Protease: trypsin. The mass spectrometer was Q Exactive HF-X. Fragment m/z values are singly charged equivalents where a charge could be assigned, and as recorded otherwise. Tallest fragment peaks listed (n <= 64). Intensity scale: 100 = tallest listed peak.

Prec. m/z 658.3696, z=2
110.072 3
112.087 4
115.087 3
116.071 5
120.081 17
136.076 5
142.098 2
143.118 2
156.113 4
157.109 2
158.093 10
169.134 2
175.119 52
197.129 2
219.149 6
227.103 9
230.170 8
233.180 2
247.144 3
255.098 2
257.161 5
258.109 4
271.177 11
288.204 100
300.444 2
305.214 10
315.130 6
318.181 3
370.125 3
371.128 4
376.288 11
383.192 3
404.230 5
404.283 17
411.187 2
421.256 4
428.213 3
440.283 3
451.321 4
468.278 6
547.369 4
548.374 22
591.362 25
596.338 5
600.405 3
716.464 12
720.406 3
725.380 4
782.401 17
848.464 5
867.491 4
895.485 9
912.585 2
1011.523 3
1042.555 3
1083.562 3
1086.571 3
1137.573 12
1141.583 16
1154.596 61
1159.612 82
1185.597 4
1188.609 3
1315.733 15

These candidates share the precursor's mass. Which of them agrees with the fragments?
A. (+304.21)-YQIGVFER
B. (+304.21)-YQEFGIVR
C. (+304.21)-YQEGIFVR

C, i.e. (+304.21)-YQEGIFVR. The counts of b and y ions that match are 5 for A, 8 for B and 11 for C.

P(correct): 0.99
What each peak is: y1 (175.119) | y3 (421.256) | y5 (591.362) | y6 (720.406) | y7 (848.464) | b1 (468.278) | b2 (596.338) | b3 (725.380) | b4 (782.401) | b5 (895.485) | b6 (1042.555) | y1-H2O (157.109) | y1-NH3 (158.093) | y2-NH3 (257.161) | y3-NH3 (404.230) | a1 (440.283) | a5 (867.491) | parent (1315.733) | internal QEG (315.130) | internal GIF (318.181) | internal QEGI (428.213) | Imm-R-NH3 (112.087) | Imm-F (120.081) | Imm-Y (136.076) | cleaved tag (305.214)